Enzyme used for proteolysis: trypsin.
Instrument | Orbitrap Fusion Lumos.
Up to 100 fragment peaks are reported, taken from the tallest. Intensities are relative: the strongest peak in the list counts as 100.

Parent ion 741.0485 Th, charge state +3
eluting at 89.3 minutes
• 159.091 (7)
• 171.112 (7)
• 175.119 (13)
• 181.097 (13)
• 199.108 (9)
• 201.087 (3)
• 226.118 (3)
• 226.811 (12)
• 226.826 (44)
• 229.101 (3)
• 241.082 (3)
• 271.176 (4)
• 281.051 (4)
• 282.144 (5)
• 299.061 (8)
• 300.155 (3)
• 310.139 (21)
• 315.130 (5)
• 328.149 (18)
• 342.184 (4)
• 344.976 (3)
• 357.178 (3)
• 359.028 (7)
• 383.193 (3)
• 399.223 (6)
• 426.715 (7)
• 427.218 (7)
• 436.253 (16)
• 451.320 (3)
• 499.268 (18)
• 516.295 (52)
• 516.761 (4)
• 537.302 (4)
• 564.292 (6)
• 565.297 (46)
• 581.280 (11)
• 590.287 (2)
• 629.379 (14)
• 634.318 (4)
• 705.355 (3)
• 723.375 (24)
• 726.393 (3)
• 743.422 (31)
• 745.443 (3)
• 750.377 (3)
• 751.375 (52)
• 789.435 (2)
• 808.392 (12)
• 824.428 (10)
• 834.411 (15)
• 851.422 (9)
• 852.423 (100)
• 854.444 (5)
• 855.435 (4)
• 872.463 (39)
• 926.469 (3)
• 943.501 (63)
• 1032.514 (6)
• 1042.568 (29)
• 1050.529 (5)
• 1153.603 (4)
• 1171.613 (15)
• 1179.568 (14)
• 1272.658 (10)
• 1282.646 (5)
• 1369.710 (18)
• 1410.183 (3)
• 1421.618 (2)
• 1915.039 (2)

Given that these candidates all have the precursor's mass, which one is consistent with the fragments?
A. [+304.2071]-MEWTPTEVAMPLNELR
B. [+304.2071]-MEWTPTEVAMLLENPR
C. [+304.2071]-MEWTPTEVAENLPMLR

C

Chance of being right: 99%
Peak annotations: {"immonium W": 159.09, "internal-VA": 171.11, "y1": 175.12, "internal-TP-H2O": 181.10, "internal-TP": 199.11, "internal-AE": 201.09, "internal-PM": 229.10, "y2-NH3": 271.18, "internal-TPT-H2O": 282.14, "internal-TPT": 300.16, "internal-PTE-H2O": 310.14, "internal-AEN": 315.13, "internal-PTE": 328.15, "internal-LPM": 342.18, "internal-ENL": 357.18, "internal-PTEV": 427.22, "b1": 436.25, "y4-NH3": 499.27, "y4": 516.30, "a2": 537.30, "b2": 565.30, "y5": 629.38, "a3": 723.38, "y6-NH3": 726.39, "y6": 743.42, "b3": 751.38, "a4": 824.43, "b4-H2O": 834.41, "b4": 852.42, "y7-NH3": 855.44, "y7": 872.46, "y8-NH3": 926.47, "y8": 943.50, "b6-H2O": 1032.51, "y9": 1042.57, "b6": 1050.53, "y10-H2O": 1153.60, "y10": 1171.61, "b7": 1179.57, "y11": 1272.66, "y12": 1369.71}